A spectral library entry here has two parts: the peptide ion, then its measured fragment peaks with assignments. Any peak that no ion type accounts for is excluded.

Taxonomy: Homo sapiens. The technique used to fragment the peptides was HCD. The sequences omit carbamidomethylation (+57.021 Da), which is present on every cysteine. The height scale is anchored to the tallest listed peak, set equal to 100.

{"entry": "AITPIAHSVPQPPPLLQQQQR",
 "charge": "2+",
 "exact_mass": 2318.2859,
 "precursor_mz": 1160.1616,
 "masses": [282.183, 324.169, 419.244, 506.276, 549.341, 559.300, 567.352, 605.347, 676.417, 686.409, 687.362, 704.414, 773.435, 791.448, 862.517, 872.504, 876.981, 890.515, 912.505, 1010.589, 1017.576, 1068.103, 1107.636, 1115.630, 1151.148, 1151.652, 1187.669, 1204.688, 1332.749, 1412.763, 1429.802, 1528.872, 1615.899, 1752.955],
 "heights": [4, 3, 3, 2, 2, 3, 5, 4, 5, 3, 4, 15, 11, 18, 5, 35, 6, 33, 3, 3, 13, 3, 6, 19, 8, 15, 4, 44, 3, 3, 100, 10, 13, 7],
 "ann": ["int. PIA", "int. HSV", "int. PIAH", "int. PIAHS", "b6-H2O", "y4", "b6", "int. PIAHSV", "a7", "b7-H2O", "y5", "b7", "b8-H2O", "b8", "a9", "b9-H2O", "y15++", "b9", "y16++", "y8", "y18++", "y19++", "y9", "b11", "precursor-H2O++", "precursor-NH3++", "y10-NH3", "y10", "y11", "y12-NH3", "y12", "y13", "y14", "y15"]}
Certainty: 99%

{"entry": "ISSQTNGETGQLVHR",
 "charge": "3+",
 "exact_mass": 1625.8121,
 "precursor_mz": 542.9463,
 "masses": [173.129, 175.120, 201.124, 216.099, 270.145, 312.179, 411.247, 476.243, 498.768, 524.336, 536.945, 555.789, 606.313, 661.828, 670.343, 704.852, 705.350, 709.415, 713.857, 748.368, 748.861, 757.374, 810.458],
 "heights": [18, 7, 28, 8, 6, 10, 8, 13, 6, 7, 8, 12, 38, 8, 10, 10, 14, 6, 94, 6, 17, 100, 13],
 "ann": ["a2", "y1", "b2", "int. SQ", "b3-H2O", "y2", "y3", "y13+++", "y9++", "y4", "precursor-H2O+++", "y10++", "y11++", "y12-NH3++", "y12++", "y13-H2O++", "y13-NH3++", "y6", "y13++", "y14-H2O++", "y14-NH3++", "y14++", "y7"]}
Certainty: 99%